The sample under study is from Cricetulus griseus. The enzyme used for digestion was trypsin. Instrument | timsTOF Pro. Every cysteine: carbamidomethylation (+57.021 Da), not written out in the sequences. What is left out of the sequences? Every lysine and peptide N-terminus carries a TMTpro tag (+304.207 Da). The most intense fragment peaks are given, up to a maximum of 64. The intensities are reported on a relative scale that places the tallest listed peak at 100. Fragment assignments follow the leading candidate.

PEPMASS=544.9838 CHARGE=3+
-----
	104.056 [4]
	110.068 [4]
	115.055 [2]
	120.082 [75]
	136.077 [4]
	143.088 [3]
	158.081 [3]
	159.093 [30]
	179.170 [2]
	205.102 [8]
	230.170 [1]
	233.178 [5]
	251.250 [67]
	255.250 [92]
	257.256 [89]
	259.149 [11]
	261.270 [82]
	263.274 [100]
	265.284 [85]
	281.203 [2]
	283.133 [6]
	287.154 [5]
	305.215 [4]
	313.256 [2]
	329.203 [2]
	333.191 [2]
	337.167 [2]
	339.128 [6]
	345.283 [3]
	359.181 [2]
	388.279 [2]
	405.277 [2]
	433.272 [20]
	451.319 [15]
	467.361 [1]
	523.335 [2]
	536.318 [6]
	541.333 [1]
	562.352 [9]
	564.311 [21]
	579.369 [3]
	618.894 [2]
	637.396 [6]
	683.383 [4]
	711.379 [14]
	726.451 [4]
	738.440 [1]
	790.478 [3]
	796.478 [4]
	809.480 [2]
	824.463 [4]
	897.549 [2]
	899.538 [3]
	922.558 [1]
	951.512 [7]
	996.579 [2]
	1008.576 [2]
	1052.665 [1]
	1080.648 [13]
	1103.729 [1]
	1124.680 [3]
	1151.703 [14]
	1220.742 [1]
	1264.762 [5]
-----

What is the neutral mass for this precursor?
(m/z − 1.00728) × 3 = 1631.930 Da.

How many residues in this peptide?
8 amino acid residues.

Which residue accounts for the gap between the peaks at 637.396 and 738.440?
That is a gap of 101.044, so it matches threonine (T) (residue mass 101.048).

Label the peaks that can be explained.
  451.32 y1
  637.40 y2
  738.44 y3
  809.48 y4
  922.56 y5
  433.27 b1
  564.31 b2
  711.38 b3
  824.46 b4
  405.28 a1
  536.32 a2
  683.38 a3
  120.08 imm(F)
  159.09 imm(W)
  305.22 whole tag

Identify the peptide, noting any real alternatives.
QMFLATWK
Confidence in the match: confident

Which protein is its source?
AP-1 complex subunit beta-1-like protein (H671_1g1182, A0A061INS0), residues 844 to 851 (other genes whose proteins hold it: 1).